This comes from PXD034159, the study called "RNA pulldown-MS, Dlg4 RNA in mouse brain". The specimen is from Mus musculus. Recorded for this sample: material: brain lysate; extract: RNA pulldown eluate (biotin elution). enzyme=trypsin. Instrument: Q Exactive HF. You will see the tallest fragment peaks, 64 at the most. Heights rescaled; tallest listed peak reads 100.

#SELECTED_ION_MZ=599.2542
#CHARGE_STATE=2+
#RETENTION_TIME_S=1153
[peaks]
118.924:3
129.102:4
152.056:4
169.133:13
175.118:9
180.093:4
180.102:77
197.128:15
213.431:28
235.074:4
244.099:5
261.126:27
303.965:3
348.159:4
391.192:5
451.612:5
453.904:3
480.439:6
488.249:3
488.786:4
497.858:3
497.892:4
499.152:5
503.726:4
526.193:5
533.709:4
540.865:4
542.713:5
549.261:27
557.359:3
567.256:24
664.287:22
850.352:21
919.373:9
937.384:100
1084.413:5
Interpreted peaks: 175.118 is y1+; 391.192 is y3+; 549.261 is y5+; 664.287 is y6+; 850.352 is y8+; 937.384 is y9+; 1084.413 is y10+; 542.713 is y10++; 261.126 is b2+; 348.159 is b3+; 919.373 is y9-H2O+; 533.709 is y10-H2O++; 197.128 is b2-CH4SO+; 567.256 is precursor-CH4SO++; 235.074 is internal M[+15.9949]S
First choice: LM[+15.9949]SGEDGTSER
Certainty: 0.99
Runners-up: none found
PTMs: oxidation on M2
Molecular formula: C45H76N14O22S
Monoisotopic mass: 1196.4979 Da
Error: -3.4 ppm
Intensity explained: 60%
Backbone bonds with an ion: 7 of 10
Protein match: LIM and calponin homology domains-containing protein 1 (Limch1, Q3UH68)
Protein positions: 395-405